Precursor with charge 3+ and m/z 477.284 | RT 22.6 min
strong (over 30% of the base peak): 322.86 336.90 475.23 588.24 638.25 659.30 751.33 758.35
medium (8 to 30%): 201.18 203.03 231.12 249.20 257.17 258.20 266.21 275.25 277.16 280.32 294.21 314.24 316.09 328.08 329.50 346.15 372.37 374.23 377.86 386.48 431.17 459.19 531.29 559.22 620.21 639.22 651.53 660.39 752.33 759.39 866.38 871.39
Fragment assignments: y5 2+ or b2 266.21; b5 2+ 280.32; y3-NH3 328.08; y10 3+ or b6 2+ 336.90; b7 2+ or b12 3+ 386.48; y5 531.29; b5 559.22; y6 588.24; y13 2+ 651.53; y7 659.30; y7 isotope 660.39; y8 758.35; y8 isotope 759.39; y9 871.39
Top candidate: KHGVHIVAGSVAVR
Probability: 99%
Elemental formula: C63H108N22O16 | Matched intensity: 37% | Measured neutral mass: 1428.830 Da | Order not fixed by the main ion series: H2-H5, S10-R14

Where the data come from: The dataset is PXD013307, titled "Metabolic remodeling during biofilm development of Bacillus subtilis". Species sampled: Bacillus subtilis subsp. subtilis NCIB 3610 = ATCC 6051 = DSM 10. Recorded for this sample: strain: NCIB 3610; material: pellicle biofilm cells; time: 28 h. The protease here was trypsin. MS/MS fragmentation: HCD. MS2 resolution: low (0.5 m/z tolerance).